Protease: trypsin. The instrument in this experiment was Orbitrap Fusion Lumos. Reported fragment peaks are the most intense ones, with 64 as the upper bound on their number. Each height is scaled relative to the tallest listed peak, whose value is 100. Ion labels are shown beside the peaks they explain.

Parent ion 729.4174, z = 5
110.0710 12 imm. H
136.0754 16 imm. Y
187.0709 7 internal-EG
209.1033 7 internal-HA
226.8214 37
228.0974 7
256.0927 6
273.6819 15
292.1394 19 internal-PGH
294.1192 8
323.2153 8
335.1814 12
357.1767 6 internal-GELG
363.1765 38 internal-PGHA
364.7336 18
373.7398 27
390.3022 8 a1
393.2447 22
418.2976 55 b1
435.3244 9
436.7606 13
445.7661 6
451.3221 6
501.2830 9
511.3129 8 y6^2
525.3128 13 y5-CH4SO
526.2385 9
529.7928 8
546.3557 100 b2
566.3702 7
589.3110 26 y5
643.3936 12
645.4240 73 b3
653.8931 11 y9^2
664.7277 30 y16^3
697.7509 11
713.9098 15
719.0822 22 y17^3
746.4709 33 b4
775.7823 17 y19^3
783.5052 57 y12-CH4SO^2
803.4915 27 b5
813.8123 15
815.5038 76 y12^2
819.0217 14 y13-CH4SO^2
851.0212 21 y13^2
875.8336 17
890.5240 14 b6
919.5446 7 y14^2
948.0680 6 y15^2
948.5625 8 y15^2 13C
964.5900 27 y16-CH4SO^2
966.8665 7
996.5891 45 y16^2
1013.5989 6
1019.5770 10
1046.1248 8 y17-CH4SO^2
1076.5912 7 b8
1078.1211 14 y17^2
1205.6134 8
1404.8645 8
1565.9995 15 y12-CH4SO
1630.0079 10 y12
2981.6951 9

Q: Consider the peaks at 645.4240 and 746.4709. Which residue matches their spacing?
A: The separation is 101.0469, consistent with threonine (T) at residue mass 101.0477.

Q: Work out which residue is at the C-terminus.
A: R, arginine.

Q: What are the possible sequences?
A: [+304.2071]-IQVTGSEGELGIYPGHAPLLTAIK[+304.2071]PGM[+15.9949]IR [99%]

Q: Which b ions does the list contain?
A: b1, b2, b3, b4, b5, b6 and b8.

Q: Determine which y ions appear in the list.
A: y5, y6, y9, y12, y13, y14, y15, y16, y17 and y19.

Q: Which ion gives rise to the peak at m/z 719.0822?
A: The signal at m/z 719.0822 is annotated y17^3: the last 17 residues (YPGHAPLLTAIKPGMIR), charge 3+.

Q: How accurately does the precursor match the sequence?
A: Expected m/z 729.4166; deviation +1.2 ppm.